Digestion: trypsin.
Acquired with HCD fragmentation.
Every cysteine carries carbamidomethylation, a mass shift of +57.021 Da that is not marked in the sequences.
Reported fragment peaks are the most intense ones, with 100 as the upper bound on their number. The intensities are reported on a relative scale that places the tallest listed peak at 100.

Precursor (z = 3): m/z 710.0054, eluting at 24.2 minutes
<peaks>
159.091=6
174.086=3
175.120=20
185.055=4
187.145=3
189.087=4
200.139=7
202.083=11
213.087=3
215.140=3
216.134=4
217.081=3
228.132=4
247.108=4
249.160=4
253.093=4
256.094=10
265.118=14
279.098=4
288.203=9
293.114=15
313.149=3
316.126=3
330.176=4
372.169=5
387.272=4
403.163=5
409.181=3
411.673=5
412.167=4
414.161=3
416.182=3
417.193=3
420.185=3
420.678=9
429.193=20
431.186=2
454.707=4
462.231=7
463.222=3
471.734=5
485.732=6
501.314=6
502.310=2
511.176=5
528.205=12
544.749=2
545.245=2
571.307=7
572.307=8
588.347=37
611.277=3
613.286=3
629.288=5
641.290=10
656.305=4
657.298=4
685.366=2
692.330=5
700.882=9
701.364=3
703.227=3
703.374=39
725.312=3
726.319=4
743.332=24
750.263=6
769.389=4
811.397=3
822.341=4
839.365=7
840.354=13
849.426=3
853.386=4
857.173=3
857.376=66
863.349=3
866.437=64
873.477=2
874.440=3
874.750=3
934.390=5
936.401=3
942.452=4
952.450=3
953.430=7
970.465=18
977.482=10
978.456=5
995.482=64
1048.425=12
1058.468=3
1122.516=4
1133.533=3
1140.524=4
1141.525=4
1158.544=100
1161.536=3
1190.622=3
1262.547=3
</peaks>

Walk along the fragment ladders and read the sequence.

At charge 3+, a precursor m/z of 710.0054 gives a neutral mass of 2126.994 Da.

Beginning at water plus a proton (19.018), read the y ions from the C-terminus:
y1 175.120: +156.102 = R
y2 288.203: +113.083 = L/I
y3 387.272: +99.069 = V
y4 501.314: +114.042 = N
y5 588.347: +87.033 = S
y6 703.374: +115.027 = D
y7 866.437: +163.063 = Y
y8 995.482: +129.045 = E
y9 1158.544: +163.062 = Y
Whole peptide (MH+) minus the last y ion: 969.46 = an unassigned stretch

From a start of one proton (1.007), the b ions read from the N-terminal end:
b2 202.083: +201.076 = tentatively N + S, order unknown
b3 330.176: +128.093 = K
b(n) 629.288: +299.112 = an unassigned stretch
b(n) 743.332: +114.044 = N
b(n) 857.376: +114.044 = N
b(n) 970.465: +113.089 = L/I
b(n) 1133.533: +163.068 = Y

Reading, N- to C-terminus: [201.076]K[299.112]NNLYEYDSNVLR (unresolved stretches are given as masses). Mass does not tell L from I, so L stands for either.

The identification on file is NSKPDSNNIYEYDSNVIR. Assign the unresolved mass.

Gap 201.076 -> NS (201.075)
Gap 299.112 -> PDS (299.112)
Its calculated mass is 2126.987 Da, and the precursor gives 2126.994.

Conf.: secure, 99%
Peak labels: {"a2": 174.086, "y1": 175.120, "b2-NH3": 185.055, "internal-NI-CO": 200.139, "b2": 202.083, "internal-PD": 213.087, "internal-SK": 216.134, "internal-NI": 228.132, "internal-YE-CO": 265.118, "internal-YD": 279.098, "y2": 288.203, "internal-YE": 293.114, "b3-NH3": 313.149, "internal-SNN": 316.126, "b3": 330.176, "b7^2": 372.169, "y3": 387.272, "internal-PDSN": 414.161, "b8-H2O^2": 420.185, "b8-NH3^2": 420.678, "b8^2": 429.193, "b9^2": 485.732, "y4": 501.314, "internal-PDSNN": 528.205, "y5": 588.347, "b6-H2O": 611.277, "b6": 629.288, "internal-PDSNNI": 641.290, "y6-H2O": 685.366, "y6": 703.374, "b7": 743.332, "b8-H2O": 839.365, "b8-NH3": 840.354, "b8": 857.376, "y7": 866.437, "b9-H2O": 952.450, "b9-NH3": 953.430, "b9": 970.465, "y8-NH3": 978.456, "y8": 995.482, "b10": 1133.533, "y9-H2O": 1140.524, "y9-NH3": 1141.525, "y9": 1158.544}